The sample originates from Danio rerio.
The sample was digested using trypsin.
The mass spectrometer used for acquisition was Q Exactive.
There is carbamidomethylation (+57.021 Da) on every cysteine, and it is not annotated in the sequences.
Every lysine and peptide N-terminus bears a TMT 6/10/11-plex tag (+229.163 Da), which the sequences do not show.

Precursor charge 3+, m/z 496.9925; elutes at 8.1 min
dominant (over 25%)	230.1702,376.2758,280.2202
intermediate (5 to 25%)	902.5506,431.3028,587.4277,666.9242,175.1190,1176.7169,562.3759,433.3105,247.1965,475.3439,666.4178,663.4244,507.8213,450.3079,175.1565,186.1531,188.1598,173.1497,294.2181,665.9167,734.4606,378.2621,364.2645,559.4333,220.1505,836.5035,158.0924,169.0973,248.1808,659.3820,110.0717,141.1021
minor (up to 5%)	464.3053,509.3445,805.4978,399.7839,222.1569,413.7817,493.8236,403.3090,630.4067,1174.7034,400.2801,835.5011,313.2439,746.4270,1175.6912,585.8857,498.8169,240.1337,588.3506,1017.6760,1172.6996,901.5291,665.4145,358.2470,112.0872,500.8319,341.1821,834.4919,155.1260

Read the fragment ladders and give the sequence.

The neutral mass is 1487.956 Da for the 3+ precursor at m/z 496.9925.

y series | from C-terminus | start H2O + H+ (19.018):
y1 376.2758: +357.2580 = K(+229.16)
y2 475.3439: +99.0681 = V
y3 562.3759: +87.0320 = S
y4 663.4244: +101.0485 = T
y5 734.4606: +71.0362 = A
y6 805.4978: +71.0372 = A
y7 902.5506: +97.0528 = P
From: last y ion; to: whole peptide (MH+); difference: 586.41 = K(+229.16) with the terminal +229.16

KPAATSVK, calculated mass 1487.964 Da, is the peptide that was matched.

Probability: 99%
Fragment ions:
230.1702  cleaved tag
240.1337  internal PAA
294.2181  b1^2
341.1821  internal PAAT
376.2758  y1
378.2621  b3^2
413.7817  b4^2
464.3053  b5^2
475.3439  y2
498.8169  b6-18^2
507.8213  b6^2
559.4333  a1
562.3759  y3
587.4277  b1
663.4244  y4
734.4606  y5
805.4978  y6
902.5506  y7